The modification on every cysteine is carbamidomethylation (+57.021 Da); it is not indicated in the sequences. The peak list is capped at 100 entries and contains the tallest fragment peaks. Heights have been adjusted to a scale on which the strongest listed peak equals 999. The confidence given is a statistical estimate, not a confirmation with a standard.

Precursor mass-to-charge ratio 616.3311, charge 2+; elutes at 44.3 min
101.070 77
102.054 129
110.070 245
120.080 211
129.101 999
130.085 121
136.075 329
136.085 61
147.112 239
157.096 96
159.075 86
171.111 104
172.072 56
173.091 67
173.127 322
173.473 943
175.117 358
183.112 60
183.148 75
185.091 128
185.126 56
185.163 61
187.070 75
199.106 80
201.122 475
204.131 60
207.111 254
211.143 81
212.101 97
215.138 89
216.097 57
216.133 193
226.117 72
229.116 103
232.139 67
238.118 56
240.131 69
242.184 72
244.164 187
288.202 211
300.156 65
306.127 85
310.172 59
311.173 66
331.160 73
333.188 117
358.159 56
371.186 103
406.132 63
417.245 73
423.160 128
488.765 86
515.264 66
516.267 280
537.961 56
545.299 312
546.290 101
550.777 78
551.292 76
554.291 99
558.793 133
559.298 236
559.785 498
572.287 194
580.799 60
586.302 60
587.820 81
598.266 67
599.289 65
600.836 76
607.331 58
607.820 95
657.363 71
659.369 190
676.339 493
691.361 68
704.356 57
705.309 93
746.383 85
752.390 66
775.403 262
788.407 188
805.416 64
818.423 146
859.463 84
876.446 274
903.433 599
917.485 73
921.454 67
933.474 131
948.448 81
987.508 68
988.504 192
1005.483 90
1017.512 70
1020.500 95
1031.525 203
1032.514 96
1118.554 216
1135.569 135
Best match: ISKDELEELR
Estimated confidence: confident
Alternatives: none
Mods: none
Calculated mass: 1230.6456 Da
Share of listed intensity explained: 28%
Bonds covered: 9 of 9
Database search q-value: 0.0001
Neutral mass: 1230.648 Da
Explained peaks: 903.433 y7, 559.785 y9^2, 201.122 b2, 175.117 y1, 173.127 a2, 516.267 y8^2, 1118.554 y9, 288.202 y2, 1031.525 y8, 659.369 y5, 788.407 y6, 102.054 imm E, 546.290 y4, 607.820 p-NH3^2, 550.777 y9-H2O^2, 417.245 y3, 331.160 internal SKD, 183.112 b2-H2O, 607.331 p-H2O^2, 358.159 internal DEL

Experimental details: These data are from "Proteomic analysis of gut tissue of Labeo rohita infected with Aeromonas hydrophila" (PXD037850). Organism of origin: Labeo rohita. The sample: material: intestine tissue; treatment: vehicle (PBS injection); time: 48 hours post infection. Proteins were cut into peptides with trypsin. Spectra from Orbitrap Fusion, fragmentation method HCD.